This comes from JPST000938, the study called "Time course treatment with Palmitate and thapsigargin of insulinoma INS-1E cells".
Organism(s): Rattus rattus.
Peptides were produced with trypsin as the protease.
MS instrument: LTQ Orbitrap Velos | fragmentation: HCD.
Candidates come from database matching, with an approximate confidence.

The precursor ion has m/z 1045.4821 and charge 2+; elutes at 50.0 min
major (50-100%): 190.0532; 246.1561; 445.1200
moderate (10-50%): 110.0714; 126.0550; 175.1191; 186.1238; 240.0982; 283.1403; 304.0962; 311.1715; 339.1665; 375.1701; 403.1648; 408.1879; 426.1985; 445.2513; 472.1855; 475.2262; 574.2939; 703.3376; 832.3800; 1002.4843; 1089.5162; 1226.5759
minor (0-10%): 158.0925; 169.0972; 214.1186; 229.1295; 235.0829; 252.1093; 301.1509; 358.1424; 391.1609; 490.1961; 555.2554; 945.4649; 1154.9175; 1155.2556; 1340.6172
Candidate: (ac)-M(ox)NVSFLNHSGLEEVGGDAR (very high)
Calculated mass: 2088.9535 Da; Precursor error: -1.8 ppm; Share of listed intensity explained: 74%; Bonds covered: 15 of 18; From protein: Reprimo-like (Rprml, A0ABK0LLE9); Position in protein: 147-165
Fragment annotation:
- 110.0714: imm(H)
- 158.0925: y1-NH3
- 175.1191: y1
- 186.1238: int NV-CO
- 190.0532: b1
- 214.1186: int NV
- 229.1295: y2-NH3
- 240.0982: b2-CH4SO
- 246.1561: y2
- 252.1093: int NH
- 283.1403: int NVS-H2O
- 301.1509: int NVS
- 304.0962: b2
- 339.1665: b3-CH4SO
- 375.1701: a3
- 403.1648: b3
- 426.1985: b4-CH4SO
- 472.1855: b4-H2O
- 475.2262: y5
- 490.1961: b4
- 574.2939: y6
- 703.3376: y7
- 832.3800: y8
- 945.4649: y9
- 1002.4843: y10
- 1089.5162: y11
- 1226.5759: y12
- 1340.6172: y13